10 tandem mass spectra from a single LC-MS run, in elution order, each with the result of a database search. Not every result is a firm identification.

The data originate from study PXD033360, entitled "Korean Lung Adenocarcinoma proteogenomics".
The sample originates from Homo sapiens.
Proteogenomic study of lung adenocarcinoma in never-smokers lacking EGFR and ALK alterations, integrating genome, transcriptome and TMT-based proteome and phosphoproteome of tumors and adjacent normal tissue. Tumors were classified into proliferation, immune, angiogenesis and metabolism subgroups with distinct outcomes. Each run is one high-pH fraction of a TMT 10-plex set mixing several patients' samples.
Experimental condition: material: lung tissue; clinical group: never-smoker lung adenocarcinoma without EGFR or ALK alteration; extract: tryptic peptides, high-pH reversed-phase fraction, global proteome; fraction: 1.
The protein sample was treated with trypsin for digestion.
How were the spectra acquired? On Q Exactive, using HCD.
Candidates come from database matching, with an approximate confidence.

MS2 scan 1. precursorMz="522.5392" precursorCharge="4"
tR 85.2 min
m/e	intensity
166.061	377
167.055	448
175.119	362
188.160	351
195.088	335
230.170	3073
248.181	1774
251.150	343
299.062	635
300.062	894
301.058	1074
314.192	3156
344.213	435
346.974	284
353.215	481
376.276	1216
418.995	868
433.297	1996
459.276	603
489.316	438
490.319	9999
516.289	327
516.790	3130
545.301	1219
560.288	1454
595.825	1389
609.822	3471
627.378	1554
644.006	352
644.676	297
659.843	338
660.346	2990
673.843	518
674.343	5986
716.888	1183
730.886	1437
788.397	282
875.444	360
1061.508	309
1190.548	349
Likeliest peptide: (tmt)-NTDK(tmt)N(deam)GEELHGGK(tmt), probability 0.98
Modified residues: a TMT 6/10/11-plex tag on the N-terminus, a TMT 6/10/11-plex tag on K4, deamidation on N5 and a TMT 6/10/11-plex tag on K13
Chemical formula: C80[13C]12H150N21[15N]3O30
Theoretical neutral mass: 2086.1263 Da
Precursor mass error: +0.7 ppm
Order not fixed by the main ion series: T2-D3
Peak assignments: 195.088 -> int. HG, 230.170 -> tag ion, 251.150 -> int. LH, 314.192 -> y4(2+), 344.213 -> b1, 376.276 -> y1, 433.297 -> y2, 459.276 -> b4(2+), 490.319 -> y3, 516.790 -> b5(2+), 545.301 -> b6(2+), 560.288 -> b3, 609.822 -> b7(2+), 627.378 -> y4, 674.343 -> b8(2+), 730.886 -> b9(2+)

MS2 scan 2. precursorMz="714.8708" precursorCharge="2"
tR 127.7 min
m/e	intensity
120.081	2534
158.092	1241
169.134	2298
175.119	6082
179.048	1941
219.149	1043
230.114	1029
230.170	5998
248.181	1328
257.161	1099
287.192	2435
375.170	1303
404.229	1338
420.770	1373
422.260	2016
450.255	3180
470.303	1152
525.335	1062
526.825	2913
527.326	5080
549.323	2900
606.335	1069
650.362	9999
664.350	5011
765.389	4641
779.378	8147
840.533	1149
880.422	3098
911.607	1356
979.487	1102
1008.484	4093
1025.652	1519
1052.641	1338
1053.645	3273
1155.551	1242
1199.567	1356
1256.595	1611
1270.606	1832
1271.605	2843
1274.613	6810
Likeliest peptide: (tmt)-GYVDDTQFVR, probability 0.99
Modified residues: a TMT 6/10/11-plex tag on the N-terminus
Chemical formula: C61[13C]4H98N15[15N]O20
Theoretical neutral mass: 1427.7248 Da
Precursor mass error: +1.6 ppm
Cleavage: one end was not made by the enzyme
Order not fixed by the main ion series: none
Peak assignments: 120.081 -> immonium F, 158.092 -> y1-17, 175.119 -> y1, 230.114 -> int. TQ, 230.170 -> tag ion, 257.161 -> y2-17, 287.192 -> b1, 404.229 -> y3-17, 422.260 -> a2, 450.255 -> b2, 549.323 -> b3, 650.362 -> y5, 664.350 -> b4, 765.389 -> y6, 779.378 -> b5, 880.422 -> b6, 979.487 -> y8, 1008.484 -> b7, 1155.551 -> b8

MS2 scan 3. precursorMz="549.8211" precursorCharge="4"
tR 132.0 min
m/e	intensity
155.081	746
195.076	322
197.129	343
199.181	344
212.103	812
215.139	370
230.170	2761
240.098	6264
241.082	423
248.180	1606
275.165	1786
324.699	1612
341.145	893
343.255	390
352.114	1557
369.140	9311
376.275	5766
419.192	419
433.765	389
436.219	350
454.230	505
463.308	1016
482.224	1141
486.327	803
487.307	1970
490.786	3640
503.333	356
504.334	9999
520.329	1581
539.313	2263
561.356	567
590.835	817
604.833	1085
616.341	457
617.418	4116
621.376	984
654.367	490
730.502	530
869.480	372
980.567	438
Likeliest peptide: (tmt)-RVHLMNPMVPGLTGSK(tmt) picked at isotope +1, probability 0.99
Modified residues: a TMT 6/10/11-plex tag on the N-terminus and a TMT 6/10/11-plex tag on K16
Chemical formula: C91[13C]8H169N25[15N]2O24S2
Theoretical neutral mass: 2194.2484 Da
Order not fixed by the main ion series: R1-M5, P10-L12
Peak assignments: 230.170 -> tag ion, 376.275 -> y1, 433.765 -> b5(2+), 463.308 -> y2, 490.786 -> b6(2+), 520.329 -> y3, 539.313 -> b7(2+), 604.833 -> b8(2+), 621.376 -> y4, 654.367 -> b9(2+), 980.567 -> b6

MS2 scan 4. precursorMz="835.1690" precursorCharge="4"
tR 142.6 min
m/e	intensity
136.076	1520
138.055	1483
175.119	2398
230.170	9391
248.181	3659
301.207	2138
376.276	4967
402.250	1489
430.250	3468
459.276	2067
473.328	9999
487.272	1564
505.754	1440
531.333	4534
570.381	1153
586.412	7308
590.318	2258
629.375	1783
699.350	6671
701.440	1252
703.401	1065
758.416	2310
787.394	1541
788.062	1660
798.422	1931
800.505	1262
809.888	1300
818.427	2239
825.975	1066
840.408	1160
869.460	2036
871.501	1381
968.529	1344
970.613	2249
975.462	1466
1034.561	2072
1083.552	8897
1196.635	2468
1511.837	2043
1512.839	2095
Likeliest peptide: (tmt)-TQMLDQEELLASTRRDQDNMQAELNR picked at isotope +3, probability 0.90
Modified residues: a TMT 6/10/11-plex tag on the N-terminus
Chemical formula: C132[13C]4H229N42[15N]O50S2
Theoretical neutral mass: 3333.6244 Da
Order not fixed by the main ion series: T1-Q2, Q6-D18, N19-E23, L24-N25
Peak assignments: 175.119 -> y1, 230.170 -> tag ion, 402.250 -> y3, 459.276 -> b2, 590.318 -> b3, 703.401 -> b4, 787.394 -> b18(3+), 818.427 -> b5, 975.462 -> y8

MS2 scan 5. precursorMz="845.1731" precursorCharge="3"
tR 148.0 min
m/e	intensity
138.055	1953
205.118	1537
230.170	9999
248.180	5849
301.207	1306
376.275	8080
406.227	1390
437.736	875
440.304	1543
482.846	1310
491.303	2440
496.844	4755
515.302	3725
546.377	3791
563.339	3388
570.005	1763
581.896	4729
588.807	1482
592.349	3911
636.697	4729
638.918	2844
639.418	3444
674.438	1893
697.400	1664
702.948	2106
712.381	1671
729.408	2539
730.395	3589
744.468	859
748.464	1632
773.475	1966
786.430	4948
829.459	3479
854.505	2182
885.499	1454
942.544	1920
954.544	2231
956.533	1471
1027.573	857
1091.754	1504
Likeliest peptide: (tmt)-GRLPLLLVANAGTAAVGHTDK(tmt) picked at isotope +1, probability 0.99
Modified residues: a TMT 6/10/11-plex tag on the N-terminus and a TMT 6/10/11-plex tag on K21
Chemical formula: C107[13C]8H196N30[15N]2O31
Theoretical neutral mass: 2531.4953 Da
Order not fixed by the main ion series: G1-L6
Peak assignments: 230.170 -> tag ion, 376.275 -> y1, 440.304 -> b6(2+), 491.303 -> y2, 496.844 -> b7(2+), 546.377 -> b8(2+), 581.896 -> b9(2+), 592.349 -> y3, 638.918 -> b10(2+), 639.418 -> b10(2+) isotope, 674.438 -> b11(2+), 702.948 -> b12(2+), 712.381 -> y4-17, 729.408 -> y4, 744.468 -> b13-18(2+), 786.430 -> y5, 885.499 -> y6, 956.533 -> y7, 1027.573 -> y8, 1091.754 -> b8

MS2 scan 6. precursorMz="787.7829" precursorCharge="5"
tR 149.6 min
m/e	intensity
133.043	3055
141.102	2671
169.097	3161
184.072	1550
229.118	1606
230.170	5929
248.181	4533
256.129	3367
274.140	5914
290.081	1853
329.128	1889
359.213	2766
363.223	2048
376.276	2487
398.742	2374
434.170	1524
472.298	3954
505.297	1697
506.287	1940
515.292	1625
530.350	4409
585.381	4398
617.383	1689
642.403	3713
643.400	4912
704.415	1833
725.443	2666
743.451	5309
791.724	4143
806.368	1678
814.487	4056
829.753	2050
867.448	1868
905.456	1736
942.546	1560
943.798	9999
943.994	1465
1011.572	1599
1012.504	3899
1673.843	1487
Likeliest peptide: (tmt)-EILGTAQSVGC(cam)NVDGRHPHDIIDDINSGAVEC(cam)PAS picked at isotope +2, probability 0.85
Modified residues: a TMT 6/10/11-plex tag on the N-terminus, carbamidomethylation on C11 and carbamidomethylation on C32
Chemical formula: C160[13C]4H263N48[15N]O59S2
Theoretical neutral mass: 3931.8632 Da
Order not fixed by the main ion series: S8-D14, G15-H17, P18-D20, I21-D23, I25-E31, P33-S35
Peak assignments: 133.043 -> immonium C(cam), 141.102 -> int. PA-28, 169.097 -> int. PA, 229.118 -> int. DI, 230.170 -> tag ion, 256.129 -> y3-18, 274.140 -> y3, 290.081 -> int. EC(cam), 329.128 -> int. C(cam)PA, 359.213 -> b1, 434.170 -> y4, 472.298 -> b2, 585.381 -> b3, 642.403 -> b4, 725.443 -> b5-18, 743.451 -> b5, 791.724 -> b20(3+), 814.487 -> b6, 905.456 -> b23(3+), 942.546 -> b7, 943.798 -> b24(3+), 1011.572 -> b8-18, 1012.504 -> b17(2+), 1673.843 -> b14

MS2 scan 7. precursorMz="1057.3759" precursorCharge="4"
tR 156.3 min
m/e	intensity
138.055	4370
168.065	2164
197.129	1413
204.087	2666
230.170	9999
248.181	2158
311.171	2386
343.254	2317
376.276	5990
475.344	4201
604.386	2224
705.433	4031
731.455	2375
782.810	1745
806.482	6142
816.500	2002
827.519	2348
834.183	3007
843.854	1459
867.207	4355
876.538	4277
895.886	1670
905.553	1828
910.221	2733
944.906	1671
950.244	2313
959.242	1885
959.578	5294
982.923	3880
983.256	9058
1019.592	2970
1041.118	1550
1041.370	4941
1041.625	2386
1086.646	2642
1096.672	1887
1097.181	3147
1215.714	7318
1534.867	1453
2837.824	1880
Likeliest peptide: (tmt)-IGGIGTVPVGRVETGVLK(tmt)P(ox)GMVVTFAPVNVTTEVK(tmt) picked at isotope +1, probability 0.65; (tmt)-IGGIGTVPVGRVETGVLK(tmt)PGM(ox)VVTFAPVNVTTEVK(tmt) picked at isotope +1, probability 0.20
Same sequence; the site is what is uncertain.
Peak assignments (top candidate): 230.170 -> tag ion, 311.171 -> int. PVN, 343.254 -> b1, 376.276 -> y1, 475.344 -> y2, 604.386 -> y3, 705.433 -> y4, 731.455 -> b18(3+), 806.482 -> y5, 827.519 -> b7, 905.553 -> y6, 1019.592 -> y7, 1096.672 -> b18(2+), 1097.181 -> b18(2+) isotope, 1215.714 -> y9, 1534.867 -> y12

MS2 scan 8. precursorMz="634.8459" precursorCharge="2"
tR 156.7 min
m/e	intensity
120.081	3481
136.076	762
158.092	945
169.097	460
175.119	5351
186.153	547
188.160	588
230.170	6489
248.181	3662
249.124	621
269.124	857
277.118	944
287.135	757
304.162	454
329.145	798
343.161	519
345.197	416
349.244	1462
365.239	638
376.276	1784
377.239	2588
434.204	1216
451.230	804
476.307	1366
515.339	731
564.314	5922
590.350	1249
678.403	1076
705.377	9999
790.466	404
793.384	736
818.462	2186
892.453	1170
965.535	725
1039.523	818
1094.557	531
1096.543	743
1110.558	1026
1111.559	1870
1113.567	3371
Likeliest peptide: (tmt)-FVNDIFER, probability 0.99
Modified residues: a TMT 6/10/11-plex tag on the N-terminus
Chemical formula: C56[13C]4H90N13[15N]O16
Theoretical neutral mass: 1267.6764 Da
Precursor mass error: +0.7 ppm
Cleavage: one end was not made by the enzyme
Order not fixed by the main ion series: none
Peak assignments: 120.081 -> immonium F, 158.092 -> y1-17, 175.119 -> y1, 230.170 -> tag ion, 249.124 -> int. FE-28, 277.118 -> int. FE, 287.135 -> y2-17, 304.162 -> y2, 329.145 -> int. VND, 343.161 -> int. NDI, 349.244 -> a1, 377.239 -> b1, 434.204 -> y3-17, 451.230 -> y3, 476.307 -> b2, 564.314 -> y4, 590.350 -> b3, 705.377 -> b4, 790.466 -> a5, 793.384 -> y6, 818.462 -> b5, 892.453 -> y7, 965.535 -> b6

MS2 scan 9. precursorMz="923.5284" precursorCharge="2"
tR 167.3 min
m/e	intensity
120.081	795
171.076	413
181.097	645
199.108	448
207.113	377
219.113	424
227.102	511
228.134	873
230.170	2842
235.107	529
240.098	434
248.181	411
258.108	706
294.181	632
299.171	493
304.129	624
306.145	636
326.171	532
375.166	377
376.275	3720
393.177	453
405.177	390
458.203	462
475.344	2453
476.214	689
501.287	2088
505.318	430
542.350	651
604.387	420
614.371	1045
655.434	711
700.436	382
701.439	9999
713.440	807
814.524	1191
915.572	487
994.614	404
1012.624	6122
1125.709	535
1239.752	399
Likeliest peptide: TSSFALNLPTLPEVK(tmt), probability 0.99
Modified residues: a TMT 6/10/11-plex tag on K15
Chemical formula: C82[13C]4H141N18[15N]O25
Theoretical neutral mass: 1845.0451 Da
Precursor mass error: -1.5 ppm
Order not fixed by the main ion series: T1-L6
Peak assignments: 120.081 -> immonium F, 171.076 -> b2-18, 181.097 -> int. PT-18, 199.108 -> int. PT, 207.113 -> int. SF-28, 219.113 -> int. FA, 227.102 -> int. PE, 228.134 -> int. LN, 230.170 -> tag ion, 235.107 -> int. SF, 258.108 -> b3-18, 299.171 -> int. ALN, 306.145 -> int. SFA, 326.171 -> int. PEV, 376.275 -> y1, 393.177 -> int. SSFA, 405.177 -> b4-18, 475.344 -> y2, 476.214 -> b5-18, 604.387 -> y3, 701.439 -> y4, 814.524 -> y5, 915.572 -> y6, 994.614 -> y7-18, 1012.624 -> y7, 1125.709 -> y8, 1239.752 -> y9

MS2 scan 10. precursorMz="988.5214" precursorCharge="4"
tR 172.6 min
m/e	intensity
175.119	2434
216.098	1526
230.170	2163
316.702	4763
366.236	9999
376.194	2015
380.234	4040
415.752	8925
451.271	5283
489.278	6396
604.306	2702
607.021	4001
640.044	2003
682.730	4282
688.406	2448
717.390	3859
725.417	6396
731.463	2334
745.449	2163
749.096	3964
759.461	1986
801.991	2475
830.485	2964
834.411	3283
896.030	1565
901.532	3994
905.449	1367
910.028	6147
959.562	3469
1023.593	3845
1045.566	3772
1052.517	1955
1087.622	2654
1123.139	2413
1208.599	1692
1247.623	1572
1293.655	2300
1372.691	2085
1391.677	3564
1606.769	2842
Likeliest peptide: (tmt)-FSM(ox)LVAAIQSAGLTETLNREGVYTVFAPTNEAFR picked at isotope +2, probability 0.40; (tmt)-FSM(ox)LVAAIQSAGLTETLN(deam)REGVYTVFAPTNEAFR picked at isotope +1, probability 0.20
The 1 Da shift has two readings: isotope or deamidation.
Peak assignments (top candidate): 175.119 -> y1, 230.170 -> tag ion, 376.194 -> y3-17, 759.461 -> b5-64, 834.411 -> y7, 901.532 -> b7-64, 905.449 -> y8, 1052.517 -> y9